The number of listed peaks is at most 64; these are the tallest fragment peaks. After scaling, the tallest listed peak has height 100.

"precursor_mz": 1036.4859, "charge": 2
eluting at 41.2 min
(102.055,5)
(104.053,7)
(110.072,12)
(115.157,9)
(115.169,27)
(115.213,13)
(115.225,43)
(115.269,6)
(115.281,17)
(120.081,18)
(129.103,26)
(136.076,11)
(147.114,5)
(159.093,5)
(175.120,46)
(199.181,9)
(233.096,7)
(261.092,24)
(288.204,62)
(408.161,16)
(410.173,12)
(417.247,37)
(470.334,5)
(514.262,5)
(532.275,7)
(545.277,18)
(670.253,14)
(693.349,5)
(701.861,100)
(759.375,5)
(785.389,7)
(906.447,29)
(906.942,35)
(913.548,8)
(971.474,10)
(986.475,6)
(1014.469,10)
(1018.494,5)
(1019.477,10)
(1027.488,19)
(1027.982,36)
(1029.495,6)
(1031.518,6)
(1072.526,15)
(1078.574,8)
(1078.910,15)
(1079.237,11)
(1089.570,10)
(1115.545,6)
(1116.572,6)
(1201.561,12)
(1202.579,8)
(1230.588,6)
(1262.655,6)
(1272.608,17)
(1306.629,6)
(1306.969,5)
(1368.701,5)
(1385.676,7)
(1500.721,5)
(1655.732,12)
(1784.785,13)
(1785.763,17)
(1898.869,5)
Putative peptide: MEFFDIAETWNRDEIR, firm, 99%
Modified residues: none
Monoisotopic mass: 2070.9469 Da
Error: +5.0 ppm
Backbone bonds with an ion: 9 of 15
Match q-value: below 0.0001
Protein's organism: Nitratidesulfovibrio vulgaris
Identified fragments: 102.055 -> imm E; 104.053 -> imm M; 120.081 -> imm F; 159.093 -> imm W; 175.120 -> y1; 233.096 -> a2; 261.092 -> b2; 288.204 -> y2; 408.161 -> b3; 410.173 -> int(FFD); 417.247 -> y3; 514.262 -> y4-18; 532.275 -> y4; 545.277 -> y8(2+); 670.253 -> b5; 693.349 -> y11-17(2+); 701.861 -> y11(2+); 759.375 -> y12(2+); 785.389 -> y6-17; 906.447 -> y14(2+); 906.942 -> y14(2+) 13C; 971.474 -> y7-17; 1027.488 -> p-18(2+); 1027.982 -> p-17(2+); 1072.526 -> y8-17; 1201.561 -> y9-17; 1272.608 -> y10-17; 1385.676 -> y11-17; 1500.721 -> y12-17; 1655.732 -> b13

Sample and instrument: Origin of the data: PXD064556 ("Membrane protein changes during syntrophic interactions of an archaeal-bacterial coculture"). Species in the dataset: Nitratidesulfovibrio vulgaris str. Hildenborough and Methanococcus maripaludis S2. Conditions of this sample: material: whole cells; medium: CCMA medium, anaerobic, 37 °C; time: stationary phase. Protease for the digest: trypsin. Note that the data were acquired on Orbitrap Exploris 480 with HCD fragmentation.